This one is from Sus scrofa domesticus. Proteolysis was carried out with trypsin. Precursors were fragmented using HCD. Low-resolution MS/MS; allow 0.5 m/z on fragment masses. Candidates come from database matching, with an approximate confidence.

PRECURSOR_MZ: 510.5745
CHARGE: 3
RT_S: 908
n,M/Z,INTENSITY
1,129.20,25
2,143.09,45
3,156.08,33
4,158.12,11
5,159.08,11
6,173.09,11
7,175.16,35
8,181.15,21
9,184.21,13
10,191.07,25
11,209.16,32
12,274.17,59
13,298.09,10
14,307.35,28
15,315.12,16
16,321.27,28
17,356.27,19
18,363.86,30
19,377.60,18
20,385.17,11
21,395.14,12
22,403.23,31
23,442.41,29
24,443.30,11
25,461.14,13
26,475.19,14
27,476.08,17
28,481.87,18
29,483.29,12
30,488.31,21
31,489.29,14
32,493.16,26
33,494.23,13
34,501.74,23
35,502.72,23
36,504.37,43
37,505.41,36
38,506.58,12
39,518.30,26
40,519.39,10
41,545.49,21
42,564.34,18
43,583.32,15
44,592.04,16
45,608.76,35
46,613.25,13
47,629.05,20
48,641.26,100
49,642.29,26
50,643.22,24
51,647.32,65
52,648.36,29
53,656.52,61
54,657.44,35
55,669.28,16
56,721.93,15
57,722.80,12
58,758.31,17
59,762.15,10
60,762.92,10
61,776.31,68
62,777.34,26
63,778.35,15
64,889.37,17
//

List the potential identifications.
SMERHIEEDEVR [99%]

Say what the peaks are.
{"b5": 641.26, "y6": 776.31, "y5": 647.32, "y10^2": 656.52, "y2": 274.17, "b4": 504.37, "y1": 175.16, "y3": 403.23, "b7^2": 442.41, "y5 isotope": 648.36, "b5^2": 321.27, "y4": 518.30, "y6 isotope": 777.34, "b5 isotope": 642.29, "a2": 191.07, "b10^2": 629.05, "b6^2": 377.60, "b9^2": 564.34, "y7": 889.37, "y9^2": 592.04, "y11^2": 721.93, "a5": 613.25, "y1-NH3": 158.12, "y4 isotope": 519.39}